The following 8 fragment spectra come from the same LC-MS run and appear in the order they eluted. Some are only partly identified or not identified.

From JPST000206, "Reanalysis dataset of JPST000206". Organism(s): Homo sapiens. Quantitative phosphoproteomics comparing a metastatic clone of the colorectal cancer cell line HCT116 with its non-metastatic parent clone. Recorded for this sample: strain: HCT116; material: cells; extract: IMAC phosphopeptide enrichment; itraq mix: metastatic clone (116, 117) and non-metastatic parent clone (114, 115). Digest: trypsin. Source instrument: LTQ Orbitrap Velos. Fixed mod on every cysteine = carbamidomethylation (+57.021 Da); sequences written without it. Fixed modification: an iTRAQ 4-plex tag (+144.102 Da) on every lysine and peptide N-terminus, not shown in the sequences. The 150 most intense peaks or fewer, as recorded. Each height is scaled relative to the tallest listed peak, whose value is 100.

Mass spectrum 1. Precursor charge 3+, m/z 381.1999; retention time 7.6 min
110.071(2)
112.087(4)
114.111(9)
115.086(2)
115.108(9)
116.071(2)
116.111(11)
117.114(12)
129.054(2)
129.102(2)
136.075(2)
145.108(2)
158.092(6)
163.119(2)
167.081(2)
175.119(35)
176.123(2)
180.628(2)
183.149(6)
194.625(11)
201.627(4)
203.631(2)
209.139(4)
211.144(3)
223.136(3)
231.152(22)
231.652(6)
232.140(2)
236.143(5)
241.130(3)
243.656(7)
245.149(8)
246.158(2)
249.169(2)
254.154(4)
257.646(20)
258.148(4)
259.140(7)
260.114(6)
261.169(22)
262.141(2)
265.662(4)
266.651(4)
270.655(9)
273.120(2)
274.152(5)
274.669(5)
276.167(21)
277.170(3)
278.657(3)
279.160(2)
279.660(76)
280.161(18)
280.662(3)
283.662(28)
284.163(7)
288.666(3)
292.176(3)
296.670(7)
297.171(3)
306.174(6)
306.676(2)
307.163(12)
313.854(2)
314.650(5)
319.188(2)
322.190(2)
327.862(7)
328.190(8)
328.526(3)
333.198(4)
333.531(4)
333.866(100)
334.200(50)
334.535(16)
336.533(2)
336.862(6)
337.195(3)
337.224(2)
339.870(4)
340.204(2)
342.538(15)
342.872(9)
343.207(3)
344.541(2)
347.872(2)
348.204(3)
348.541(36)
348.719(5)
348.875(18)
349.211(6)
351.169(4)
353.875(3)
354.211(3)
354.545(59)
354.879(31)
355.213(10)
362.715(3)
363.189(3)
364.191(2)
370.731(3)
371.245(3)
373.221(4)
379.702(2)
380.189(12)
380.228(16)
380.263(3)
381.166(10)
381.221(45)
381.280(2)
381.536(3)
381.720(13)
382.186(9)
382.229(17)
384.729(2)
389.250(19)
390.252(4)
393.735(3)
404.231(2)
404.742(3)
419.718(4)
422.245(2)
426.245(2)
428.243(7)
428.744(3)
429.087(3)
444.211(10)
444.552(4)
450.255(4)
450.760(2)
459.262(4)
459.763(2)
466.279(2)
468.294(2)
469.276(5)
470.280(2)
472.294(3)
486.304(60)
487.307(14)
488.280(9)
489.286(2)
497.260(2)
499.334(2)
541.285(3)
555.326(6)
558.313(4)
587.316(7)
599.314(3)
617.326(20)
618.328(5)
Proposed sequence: SRTS(ph)PITR
Reliability: 0.90
Lower-ranked matches: SRT(ph)SPITR - 0.05
Explained peaks, taking the likeliest candidate:
mz,ion
279.660,b4-H3PO4^2
486.304,y4
348.541,prec-H3PO4^3
175.119,y1
276.167,y2
389.250,y3
348.875,prec-H3PO4^3+i
280.161,b4-H3PO4^2+i
487.307,y4+i
117.114,reporter ion
116.111,reporter ion
194.625,b2^2
115.108,reporter ion
114.111,reporter ion
245.149,b3^2
328.190,b5-H3PO4^2
259.140,y2-NH3
243.656,y4^2
555.326,y5-H3PO4
158.092,y1-NH3
349.211,prec-H3PO4^3+2i
469.276,y4-NH3
236.143,b3-H2O^2
558.313,b4-H3PO4
112.087,imm. R-NH3
390.252,y3+i
280.662,b4-H3PO4^2+2i
277.170,y2+i
232.140,b1
145.108,whole tag
384.729,b6-H3PO4^2
176.123,y1+i
468.294,y4-H2O
470.280,y4-NH3+i

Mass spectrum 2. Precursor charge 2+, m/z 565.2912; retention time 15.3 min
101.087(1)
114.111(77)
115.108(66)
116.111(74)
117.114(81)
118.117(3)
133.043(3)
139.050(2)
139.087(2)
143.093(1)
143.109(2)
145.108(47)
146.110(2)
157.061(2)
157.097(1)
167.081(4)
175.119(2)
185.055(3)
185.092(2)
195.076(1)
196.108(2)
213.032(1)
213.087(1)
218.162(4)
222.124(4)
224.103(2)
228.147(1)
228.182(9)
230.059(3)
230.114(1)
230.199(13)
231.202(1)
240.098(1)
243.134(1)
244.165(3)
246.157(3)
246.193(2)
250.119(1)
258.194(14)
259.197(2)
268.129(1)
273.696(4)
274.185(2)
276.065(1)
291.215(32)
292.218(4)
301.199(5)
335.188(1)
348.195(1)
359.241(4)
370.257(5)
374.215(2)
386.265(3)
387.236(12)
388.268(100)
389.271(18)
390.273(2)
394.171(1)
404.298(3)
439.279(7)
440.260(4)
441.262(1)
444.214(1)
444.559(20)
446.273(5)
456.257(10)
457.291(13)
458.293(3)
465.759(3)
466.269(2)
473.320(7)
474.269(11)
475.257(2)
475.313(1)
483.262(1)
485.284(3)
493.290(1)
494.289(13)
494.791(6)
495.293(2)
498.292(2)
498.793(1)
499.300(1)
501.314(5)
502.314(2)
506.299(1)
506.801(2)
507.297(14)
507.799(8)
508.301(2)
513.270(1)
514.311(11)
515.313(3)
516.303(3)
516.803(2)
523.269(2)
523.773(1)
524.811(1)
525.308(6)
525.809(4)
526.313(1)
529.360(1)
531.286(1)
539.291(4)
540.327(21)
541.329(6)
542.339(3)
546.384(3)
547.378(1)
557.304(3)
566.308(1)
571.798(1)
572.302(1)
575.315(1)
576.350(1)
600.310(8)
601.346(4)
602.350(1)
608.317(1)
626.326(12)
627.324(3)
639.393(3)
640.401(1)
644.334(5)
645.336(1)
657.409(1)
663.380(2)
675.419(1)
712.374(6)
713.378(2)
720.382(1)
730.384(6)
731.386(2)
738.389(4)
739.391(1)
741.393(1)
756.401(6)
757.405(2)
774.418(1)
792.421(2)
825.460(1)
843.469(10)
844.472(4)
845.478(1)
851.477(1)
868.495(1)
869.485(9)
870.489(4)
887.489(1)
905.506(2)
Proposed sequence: LESTS(ph)PK
Reliability: 0.80
Lower-ranked matches: IESTS(ph)PK - 0.10
Explained peaks, taking the likeliest candidate:
mz,ion
388.268,y2
117.114,reporter ion
114.111,reporter ion
116.111,reporter ion
115.108,reporter ion
145.108,whole tag
291.215,y1
389.271,y2+i
258.194,b1
457.291,y3-H3PO4
230.199,a1
387.236,b2
474.269,b3
456.257,b3-H2O
644.334,b5-H3PO4
446.273,a3
370.257,y2-H2O
359.241,a2
292.218,y1+i
557.304,b4-H2O
516.303,prec-H3PO4^2
458.293,y3-H3PO4+i
118.117,reporter ion+i
390.273,y2+2i
274.185,y1-NH3
259.197,b1+i
146.110,whole tag+i
516.803,prec-H3PO4^2+i
645.336,b5-H3PO4+i
774.418,y6-H3PO4
741.393,b6-H3PO4
231.202,a1+i
575.315,b4

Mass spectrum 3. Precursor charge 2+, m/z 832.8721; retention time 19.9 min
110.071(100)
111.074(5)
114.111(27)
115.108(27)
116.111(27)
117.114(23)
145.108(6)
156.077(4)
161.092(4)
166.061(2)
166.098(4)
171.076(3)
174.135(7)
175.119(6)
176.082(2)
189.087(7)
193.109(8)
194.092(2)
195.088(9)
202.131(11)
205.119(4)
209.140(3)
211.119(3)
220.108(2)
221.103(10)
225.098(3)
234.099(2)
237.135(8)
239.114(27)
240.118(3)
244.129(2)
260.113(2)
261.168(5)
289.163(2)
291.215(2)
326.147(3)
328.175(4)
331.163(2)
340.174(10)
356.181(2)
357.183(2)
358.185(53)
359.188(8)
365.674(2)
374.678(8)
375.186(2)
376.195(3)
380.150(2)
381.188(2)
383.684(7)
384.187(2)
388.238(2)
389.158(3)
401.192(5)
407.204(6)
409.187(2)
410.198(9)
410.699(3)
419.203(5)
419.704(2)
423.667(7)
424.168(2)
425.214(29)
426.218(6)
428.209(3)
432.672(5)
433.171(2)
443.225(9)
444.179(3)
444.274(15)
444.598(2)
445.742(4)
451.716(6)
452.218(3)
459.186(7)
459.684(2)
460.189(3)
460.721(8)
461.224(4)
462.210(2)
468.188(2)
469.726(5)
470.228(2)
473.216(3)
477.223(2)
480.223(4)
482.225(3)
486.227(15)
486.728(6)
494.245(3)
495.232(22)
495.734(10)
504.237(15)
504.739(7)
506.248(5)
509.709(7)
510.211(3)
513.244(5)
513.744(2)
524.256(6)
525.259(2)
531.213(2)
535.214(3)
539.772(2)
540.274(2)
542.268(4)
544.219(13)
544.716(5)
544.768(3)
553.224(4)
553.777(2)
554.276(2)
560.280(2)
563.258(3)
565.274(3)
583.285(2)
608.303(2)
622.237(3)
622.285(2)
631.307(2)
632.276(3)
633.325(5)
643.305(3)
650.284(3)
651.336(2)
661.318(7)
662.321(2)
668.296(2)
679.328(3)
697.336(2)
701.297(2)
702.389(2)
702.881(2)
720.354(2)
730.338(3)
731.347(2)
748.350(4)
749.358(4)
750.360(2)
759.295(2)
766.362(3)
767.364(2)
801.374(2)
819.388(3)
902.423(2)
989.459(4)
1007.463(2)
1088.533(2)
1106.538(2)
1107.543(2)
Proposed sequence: GSSPSHS(ph)ATSVHTSV
Reliability: 0.90
Lower-ranked matches: none found
Explained peaks:
mz,ion
110.071,imm. H
358.185,b3-H2O
425.214,y4-H2O
116.111,reporter ion
239.114,internal HT
114.111,reporter ion
115.108,reporter ion
117.114,reporter ion
202.131,b1
221.103,internal HT-H2O
443.225,y4
237.135,internal VH
359.188,b3-H2O+i
189.087,internal TS
459.186,b8-H2O^2
383.684,b7-H3PO4^2
423.667,b7-H2O^2
174.135,a1
509.709,b9-H2O^2
145.108,whole tag
426.218,y4-H2O+i
513.244,b10-H3PO4^2
419.203,b8-H3PO4^2
432.672,b7^2
111.074,imm. H+i
469.726,b9-H3PO4^2
261.168,a2
161.092,internal TS-CO
553.224,b10-H2O^2
205.119,y2
542.268,b5-H2O
376.195,b3
211.119,internal HT-CO
225.098,internal SH
679.328,b6-H2O
326.147,internal HTS
209.140,internal VH-CO
510.211,b9-H2O^2+i
766.362,b7-H3PO4
240.118,internal HT+i
171.076,internal TS-H2O
419.704,b8-H3PO4^2+i
468.188,b8^2
384.187,b7-H3PO4^2+i
513.744,b10-H3PO4^2+i
289.163,b2
560.280,b5
459.684,b8-H2O^2+i
424.168,b7-H2O^2+i
697.336,b6
631.307,b12-H3PO4^2
470.228,b9-H3PO4^2+i
433.171,b7^2+i
767.364,b7-H3PO4+i

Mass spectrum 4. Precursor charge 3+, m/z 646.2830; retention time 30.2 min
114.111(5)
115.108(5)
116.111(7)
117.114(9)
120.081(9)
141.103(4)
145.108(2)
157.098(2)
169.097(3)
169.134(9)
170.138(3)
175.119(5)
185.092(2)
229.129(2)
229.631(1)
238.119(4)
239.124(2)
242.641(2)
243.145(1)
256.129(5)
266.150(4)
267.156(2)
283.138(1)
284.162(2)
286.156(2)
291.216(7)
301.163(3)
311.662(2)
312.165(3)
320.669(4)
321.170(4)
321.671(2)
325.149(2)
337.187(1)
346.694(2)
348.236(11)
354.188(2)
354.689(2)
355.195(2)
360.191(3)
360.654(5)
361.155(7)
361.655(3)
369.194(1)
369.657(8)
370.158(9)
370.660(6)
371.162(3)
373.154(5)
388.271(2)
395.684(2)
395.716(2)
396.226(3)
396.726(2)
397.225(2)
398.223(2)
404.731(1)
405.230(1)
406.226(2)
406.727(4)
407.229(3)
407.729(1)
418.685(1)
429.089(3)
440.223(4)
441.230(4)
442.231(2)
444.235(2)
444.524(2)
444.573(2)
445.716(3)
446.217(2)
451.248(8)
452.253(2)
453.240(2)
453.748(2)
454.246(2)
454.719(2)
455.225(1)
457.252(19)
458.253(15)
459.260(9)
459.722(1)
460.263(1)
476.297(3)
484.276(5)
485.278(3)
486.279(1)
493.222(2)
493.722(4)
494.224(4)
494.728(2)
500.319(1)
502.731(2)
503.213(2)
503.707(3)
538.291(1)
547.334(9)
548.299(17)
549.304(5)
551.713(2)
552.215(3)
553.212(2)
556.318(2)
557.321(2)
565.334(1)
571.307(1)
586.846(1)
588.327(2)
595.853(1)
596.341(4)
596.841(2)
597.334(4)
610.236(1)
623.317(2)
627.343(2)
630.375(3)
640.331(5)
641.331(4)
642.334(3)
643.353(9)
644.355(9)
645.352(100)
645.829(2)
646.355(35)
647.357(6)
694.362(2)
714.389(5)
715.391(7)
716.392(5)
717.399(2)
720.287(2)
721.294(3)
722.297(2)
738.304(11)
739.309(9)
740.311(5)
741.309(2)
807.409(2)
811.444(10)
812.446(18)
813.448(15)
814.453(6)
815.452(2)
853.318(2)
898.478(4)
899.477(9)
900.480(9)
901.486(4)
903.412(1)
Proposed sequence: SS(ph)PGGQDEGGFM(ox)AQGK
Reliability: 0.95
Lower-ranked matches: S(ph)SPGGQDEGGFM(ox)AQGK - 0.05
Explained peaks, taking the likeliest candidate:
mz,ion
348.236,y2
738.304,b6
739.309,b6+i
117.114,reporter ion
547.334,y4
120.081,imm. F
116.111,reporter ion
291.216,y1
115.108,reporter ion
740.311,b6+2i
114.111,reporter ion
476.297,y3
301.163,b2-H3PO4
741.309,b6+3i
853.318,b7
720.287,b6-H2O
398.223,b3-H3PO4
694.362,y5
610.236,b5

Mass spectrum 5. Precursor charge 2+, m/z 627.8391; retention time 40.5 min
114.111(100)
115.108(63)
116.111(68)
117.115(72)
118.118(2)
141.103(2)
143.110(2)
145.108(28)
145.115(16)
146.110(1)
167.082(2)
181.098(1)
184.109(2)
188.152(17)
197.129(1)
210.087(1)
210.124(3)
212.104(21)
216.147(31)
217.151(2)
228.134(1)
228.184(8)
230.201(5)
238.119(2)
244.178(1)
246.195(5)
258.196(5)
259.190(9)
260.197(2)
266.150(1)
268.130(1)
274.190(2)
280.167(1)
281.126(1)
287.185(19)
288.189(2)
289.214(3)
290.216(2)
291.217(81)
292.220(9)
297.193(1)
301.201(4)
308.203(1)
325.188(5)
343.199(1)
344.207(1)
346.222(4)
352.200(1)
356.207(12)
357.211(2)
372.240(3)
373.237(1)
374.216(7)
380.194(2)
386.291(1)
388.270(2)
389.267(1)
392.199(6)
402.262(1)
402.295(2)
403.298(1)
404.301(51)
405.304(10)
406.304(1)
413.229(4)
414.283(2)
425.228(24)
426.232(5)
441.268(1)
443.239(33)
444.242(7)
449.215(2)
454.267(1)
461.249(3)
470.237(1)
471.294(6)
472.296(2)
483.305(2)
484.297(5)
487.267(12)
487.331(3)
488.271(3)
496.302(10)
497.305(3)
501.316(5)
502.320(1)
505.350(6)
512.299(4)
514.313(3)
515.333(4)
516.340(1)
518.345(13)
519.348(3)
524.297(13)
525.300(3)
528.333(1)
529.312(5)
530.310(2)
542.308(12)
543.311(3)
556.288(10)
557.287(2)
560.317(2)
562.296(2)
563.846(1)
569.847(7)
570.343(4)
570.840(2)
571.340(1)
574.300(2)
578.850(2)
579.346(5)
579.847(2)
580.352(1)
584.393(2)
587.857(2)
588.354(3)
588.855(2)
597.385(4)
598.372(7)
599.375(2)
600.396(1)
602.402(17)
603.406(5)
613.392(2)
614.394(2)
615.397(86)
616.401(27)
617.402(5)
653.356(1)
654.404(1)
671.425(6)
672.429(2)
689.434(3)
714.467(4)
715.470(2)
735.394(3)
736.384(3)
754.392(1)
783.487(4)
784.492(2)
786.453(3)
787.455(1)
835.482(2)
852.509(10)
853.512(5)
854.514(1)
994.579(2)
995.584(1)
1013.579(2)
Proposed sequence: AASS(ph)VPNLK
Reliability: 0.95
Lower-ranked matches: none found
Explained peaks:
mz,ion
114.111,reporter ion
615.397,y4
291.217,y1
117.115,reporter ion
116.111,reporter ion
115.108,reporter ion
404.301,y2
443.239,b4-H3PO4
216.147,b1
616.401,y4+i
212.104,internal PN
287.185,b2
188.152,a1
518.345,y3
542.308,b5-H3PO4
356.207,b3-H2O
405.304,y2+i
259.190,a2
292.220,y1+i
598.372,y4-NH3
444.242,b4-H3PO4+i
374.216,b3
617.402,y4+2i
501.316,y3-NH3
325.188,internal PNL
783.487,y6-H3PO4
714.467,y5
346.222,a3
597.385,y4-H2O
543.311,b5-H3PO4+i
519.348,y3+i
118.118,reporter ion+i
217.151,b1+i
184.109,internal PN-CO
599.375,y4-NH3+i
357.211,b3-H2O+i
288.189,b2+i
578.850,prec-H3PO4^2
715.470,y5+i
784.492,y6-H3PO4+i
274.190,y1-NH3
502.320,y3-NH3+i
386.291,y2-H2O
308.203,y4^2
228.134,internal NL
406.304,y2+2i
197.129,internal VP

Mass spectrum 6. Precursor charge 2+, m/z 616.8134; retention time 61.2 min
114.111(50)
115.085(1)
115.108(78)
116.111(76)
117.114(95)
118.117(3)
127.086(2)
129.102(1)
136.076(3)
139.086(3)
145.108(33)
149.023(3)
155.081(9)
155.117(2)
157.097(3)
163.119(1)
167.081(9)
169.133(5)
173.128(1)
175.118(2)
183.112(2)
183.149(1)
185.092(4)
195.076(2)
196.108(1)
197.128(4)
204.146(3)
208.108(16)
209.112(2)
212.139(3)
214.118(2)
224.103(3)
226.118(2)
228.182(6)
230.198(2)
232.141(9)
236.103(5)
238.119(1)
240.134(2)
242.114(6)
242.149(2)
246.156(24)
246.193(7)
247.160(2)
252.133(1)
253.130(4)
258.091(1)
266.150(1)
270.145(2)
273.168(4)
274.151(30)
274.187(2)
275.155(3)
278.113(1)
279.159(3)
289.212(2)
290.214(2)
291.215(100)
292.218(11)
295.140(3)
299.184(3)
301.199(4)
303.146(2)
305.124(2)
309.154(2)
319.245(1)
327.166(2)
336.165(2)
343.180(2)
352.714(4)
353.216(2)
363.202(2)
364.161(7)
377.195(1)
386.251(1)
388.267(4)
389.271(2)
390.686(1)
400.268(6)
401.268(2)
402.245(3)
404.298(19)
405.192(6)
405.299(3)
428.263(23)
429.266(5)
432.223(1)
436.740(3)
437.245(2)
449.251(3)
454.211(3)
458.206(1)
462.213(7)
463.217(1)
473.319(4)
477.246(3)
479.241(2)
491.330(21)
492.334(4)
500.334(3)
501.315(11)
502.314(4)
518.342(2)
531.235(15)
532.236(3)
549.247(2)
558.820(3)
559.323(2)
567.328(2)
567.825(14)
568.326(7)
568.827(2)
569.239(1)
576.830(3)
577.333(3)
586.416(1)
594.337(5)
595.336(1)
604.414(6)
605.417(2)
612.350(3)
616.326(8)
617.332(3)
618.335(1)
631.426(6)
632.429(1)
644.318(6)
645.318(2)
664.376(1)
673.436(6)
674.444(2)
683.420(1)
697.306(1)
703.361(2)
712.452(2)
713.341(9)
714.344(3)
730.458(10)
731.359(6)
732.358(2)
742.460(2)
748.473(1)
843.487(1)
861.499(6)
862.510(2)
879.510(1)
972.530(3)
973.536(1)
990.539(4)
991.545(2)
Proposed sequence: EMGS(ph)LSIK
Reliability: 0.98
Lower-ranked matches: none found
Explained peaks:
mz,ion
291.215,y1
117.114,reporter ion
115.108,reporter ion
116.111,reporter ion
114.111,reporter ion
145.108,whole tag
274.151,b1
246.156,a1
491.330,y3
404.298,y2
531.235,b4-H3PO4
567.825,prec-H3PO4^2
292.218,y1+i
730.458,y6-H3PO4
568.326,prec-H3PO4^2+i
462.213,b3
673.436,y5-H3PO4
861.499,y7-H3PO4
405.192,b2
604.414,y4
644.318,b5-H3PO4
492.334,y3+i
473.319,y3-H2O
405.299,y2+i
532.236,b4-H3PO4+i
118.117,reporter ion+i
275.155,b1+i
862.510,y7-H3PO4+i
568.827,prec-H3PO4^2+2i
247.160,a1+i
674.444,y5-H3PO4+i
274.187,y1-NH3
645.318,b5-H3PO4+i
605.417,y4+i
377.195,a2
463.217,b3+i

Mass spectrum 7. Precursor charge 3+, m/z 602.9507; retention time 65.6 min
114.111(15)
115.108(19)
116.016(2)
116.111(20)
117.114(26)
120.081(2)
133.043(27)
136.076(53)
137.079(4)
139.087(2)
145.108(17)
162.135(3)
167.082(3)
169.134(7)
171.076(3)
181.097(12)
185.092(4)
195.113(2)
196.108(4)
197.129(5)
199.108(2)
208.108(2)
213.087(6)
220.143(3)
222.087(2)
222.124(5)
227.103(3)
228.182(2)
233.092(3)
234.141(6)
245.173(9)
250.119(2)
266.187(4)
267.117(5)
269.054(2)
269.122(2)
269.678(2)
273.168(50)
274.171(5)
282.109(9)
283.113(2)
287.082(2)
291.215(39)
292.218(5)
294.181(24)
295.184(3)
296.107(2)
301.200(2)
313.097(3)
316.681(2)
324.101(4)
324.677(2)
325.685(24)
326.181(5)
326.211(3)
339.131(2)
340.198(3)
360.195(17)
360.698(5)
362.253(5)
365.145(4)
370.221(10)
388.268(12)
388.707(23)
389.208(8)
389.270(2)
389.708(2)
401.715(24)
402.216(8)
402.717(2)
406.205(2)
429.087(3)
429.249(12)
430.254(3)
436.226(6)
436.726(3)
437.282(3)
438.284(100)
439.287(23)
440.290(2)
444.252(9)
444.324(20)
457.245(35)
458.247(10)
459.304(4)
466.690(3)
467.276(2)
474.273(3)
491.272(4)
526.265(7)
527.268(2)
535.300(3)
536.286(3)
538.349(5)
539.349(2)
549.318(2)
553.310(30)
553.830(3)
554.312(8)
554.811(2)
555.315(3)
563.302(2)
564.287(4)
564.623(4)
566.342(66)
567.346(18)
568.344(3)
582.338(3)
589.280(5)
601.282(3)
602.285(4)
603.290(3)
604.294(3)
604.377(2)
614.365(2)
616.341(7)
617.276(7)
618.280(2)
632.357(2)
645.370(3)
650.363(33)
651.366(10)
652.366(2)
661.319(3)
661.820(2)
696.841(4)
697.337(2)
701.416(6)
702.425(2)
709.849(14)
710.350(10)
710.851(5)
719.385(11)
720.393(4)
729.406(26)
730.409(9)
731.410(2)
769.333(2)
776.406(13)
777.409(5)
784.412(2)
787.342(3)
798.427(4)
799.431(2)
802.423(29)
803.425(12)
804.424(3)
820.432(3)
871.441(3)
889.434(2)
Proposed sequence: QPPVYCTS(ph)PDFK
Reliability: 0.95
Lower-ranked matches: none found
Explained peaks:
mz,ion
438.284,y2
566.342,b4
136.076,imm. Y
273.168,b1
291.215,y1
457.245,internal PPVY
650.363,y4
553.310,y3
133.043,imm. C(cam)
117.114,reporter ion
729.406,b5
294.181,internal PPV
325.685,y4^2
439.287,y2+i
116.111,reporter ion
115.108,reporter ion
567.346,b4+i
145.108,whole tag
360.195,y5-H3PO4^2
114.111,reporter ion
719.385,y5-H3PO4
370.221,b2
651.366,y4+i
458.247,internal PPVY+i
730.409,b5+i
245.173,a1
554.312,y3+i
169.134,internal PV-CO
617.276,internal PPVYC
213.087,internal PD
538.349,a4
292.218,y1+i
274.171,b1+i
360.698,y5-H3PO4^2+i
197.129,internal PV
137.079,imm. Y+i
324.101,internal YC
720.393,y5-H3PO4+i
185.092,internal PD-CO
295.184,internal PPV+i
429.087,internal CTS(ph)
535.300,y3-H2O
820.432,y6-H3PO4
555.315,y3+2i
536.286,y3-NH3
568.344,b4+2i
440.290,y2+2i
467.276,b3
195.113,internal PP
618.280,internal PPVYC+i
120.081,imm. F
889.434,b6
549.318,b4-NH3
632.357,y4-H2O
731.410,b5+2i
269.054,internal TS(ph)
316.681,y4-H2O^2
296.107,internal YC-CO
652.366,y4+2i
539.349,a4+i

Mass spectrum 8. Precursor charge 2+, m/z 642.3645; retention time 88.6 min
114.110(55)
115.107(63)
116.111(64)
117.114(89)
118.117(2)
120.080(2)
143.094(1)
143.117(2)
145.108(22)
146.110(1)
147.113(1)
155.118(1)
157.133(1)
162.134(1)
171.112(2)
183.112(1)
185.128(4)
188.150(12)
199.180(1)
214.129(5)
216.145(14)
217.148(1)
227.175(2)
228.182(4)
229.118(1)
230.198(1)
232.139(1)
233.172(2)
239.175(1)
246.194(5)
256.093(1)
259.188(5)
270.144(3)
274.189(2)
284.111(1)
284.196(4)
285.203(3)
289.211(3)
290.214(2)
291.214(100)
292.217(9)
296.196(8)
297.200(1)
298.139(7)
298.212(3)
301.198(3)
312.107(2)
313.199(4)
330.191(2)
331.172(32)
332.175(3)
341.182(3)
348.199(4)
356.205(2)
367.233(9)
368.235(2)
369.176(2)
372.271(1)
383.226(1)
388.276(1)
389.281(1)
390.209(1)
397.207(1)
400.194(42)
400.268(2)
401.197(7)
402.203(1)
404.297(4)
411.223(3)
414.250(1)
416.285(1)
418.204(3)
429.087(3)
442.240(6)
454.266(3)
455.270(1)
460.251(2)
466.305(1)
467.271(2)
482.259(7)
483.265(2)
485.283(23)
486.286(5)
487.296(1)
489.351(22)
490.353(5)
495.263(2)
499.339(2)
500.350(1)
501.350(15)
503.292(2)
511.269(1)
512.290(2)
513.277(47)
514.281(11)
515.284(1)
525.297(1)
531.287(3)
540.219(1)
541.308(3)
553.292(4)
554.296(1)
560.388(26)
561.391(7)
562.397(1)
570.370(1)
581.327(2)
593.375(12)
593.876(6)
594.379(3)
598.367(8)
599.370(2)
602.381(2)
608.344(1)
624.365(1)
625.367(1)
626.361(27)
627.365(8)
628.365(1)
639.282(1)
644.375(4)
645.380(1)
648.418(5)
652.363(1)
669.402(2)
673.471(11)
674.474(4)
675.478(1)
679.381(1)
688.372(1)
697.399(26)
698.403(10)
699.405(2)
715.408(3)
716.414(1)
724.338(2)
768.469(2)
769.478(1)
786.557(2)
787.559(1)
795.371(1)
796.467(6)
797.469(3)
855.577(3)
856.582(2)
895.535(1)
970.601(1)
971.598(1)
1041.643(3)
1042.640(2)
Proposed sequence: ADS(ph)LLAVVK
Reliability: 0.99
Lower-ranked matches: none found
Explained peaks:
mz,ion
291.214,y1
117.114,reporter ion
116.111,reporter ion
115.107,reporter ion
114.110,reporter ion
513.277,b4-H3PO4
400.194,b3-H3PO4
331.172,b2
626.361,b5-H3PO4
697.399,b6-H3PO4
560.388,y4
145.108,whole tag
489.351,y3
216.145,b1
593.375,prec-H3PO4^2
188.150,a1
514.281,b4-H3PO4+i
673.471,y5
698.403,b6-H3PO4+i
292.217,y1+i
627.365,b5-H3PO4+i
401.197,b3-H3PO4+i
561.391,y4+i
593.876,prec-H3PO4^2+i
796.467,b7-H3PO4
490.353,y3+i
185.128,internal LA
674.474,y5+i
284.196,internal LAV
332.175,b2+i
298.212,internal LLA
797.469,b7-H3PO4+i
855.577,y7-H3PO4
594.379,prec-H3PO4^2+2i
227.175,internal LL
786.557,y6
118.117,reporter ion+i
724.338,b5
699.405,b6-H3PO4+2i
143.117,internal AV-CO
171.112,internal AV
274.189,y1-NH3
856.582,y7-H3PO4+i
515.284,b4-H3PO4+2i
970.601,y8-H3PO4
372.271,y2-H2O
199.180,internal LL-CO
628.365,b5-H3PO4+2i
562.397,y4+2i
787.559,y6+i
217.148,b1+i
895.535,b8-H3PO4
971.598,y8-H3PO4+i
795.371,b6
157.133,internal LA-CO
675.478,y5+2i
402.203,b3-H3PO4+2i
146.110,whole tag+i